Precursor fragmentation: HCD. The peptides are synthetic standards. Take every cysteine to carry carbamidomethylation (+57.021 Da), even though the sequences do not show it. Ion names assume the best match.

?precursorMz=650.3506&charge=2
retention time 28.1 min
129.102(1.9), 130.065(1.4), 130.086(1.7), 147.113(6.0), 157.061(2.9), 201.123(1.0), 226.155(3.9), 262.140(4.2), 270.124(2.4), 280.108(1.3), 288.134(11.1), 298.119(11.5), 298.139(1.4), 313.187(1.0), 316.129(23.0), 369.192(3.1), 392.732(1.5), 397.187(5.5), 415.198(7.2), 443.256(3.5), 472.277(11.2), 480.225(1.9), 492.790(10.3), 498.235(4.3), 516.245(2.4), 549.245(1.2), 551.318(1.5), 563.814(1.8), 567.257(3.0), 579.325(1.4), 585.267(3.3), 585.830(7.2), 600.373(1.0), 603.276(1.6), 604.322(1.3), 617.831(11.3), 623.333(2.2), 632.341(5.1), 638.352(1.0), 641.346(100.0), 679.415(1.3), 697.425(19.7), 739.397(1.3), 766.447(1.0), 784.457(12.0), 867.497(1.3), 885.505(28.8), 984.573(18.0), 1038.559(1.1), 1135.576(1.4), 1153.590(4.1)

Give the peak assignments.
129.102 [y(1)-H2O], 130.086 [y(1)-NH3], 147.113 [y(1)], 201.123 [internal VT], 226.155 [internal PK], 262.140 [y(2)], 288.134 [a(2)], 298.119 [b(2)-H2O], 313.187 [internal SPK], 316.129 [b(2)], 392.732 [y(7)^2+], 397.187 [b(3)-H2O], 415.198 [b(3)], 443.256 [y(8)^2+], 472.277 [y(4)], 492.790 [y(9)^2+], 498.235 [b(4)-H2O], 516.245 [b(4)], 551.318 [internal PKPLD], 585.267 [b(5)-H2O], 585.830 [y(10)^2+], 600.373 [y(5)], 603.276 [b(5)], 641.346 [precursor-H2O^2+], 679.415 [y(6)-H2O], 697.425 [y(6)], 766.447 [y(7)-H2O], 784.457 [y(7)], 867.497 [y(8)-H2O], 885.505 [y(8)], 984.573 [y(9)], 1038.559 [b(9)], 1135.576 [b(10)-H2O], 1153.590 [b(10)]

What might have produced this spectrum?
{"EWVTSPKPLDK": "almost certain"}

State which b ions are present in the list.
b2, b3, b4, b5, b9 and b10.

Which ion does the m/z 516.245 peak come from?
What appears at m/z 516.245 is b(4), namely the first 4 residues (EWVT), charge 1+.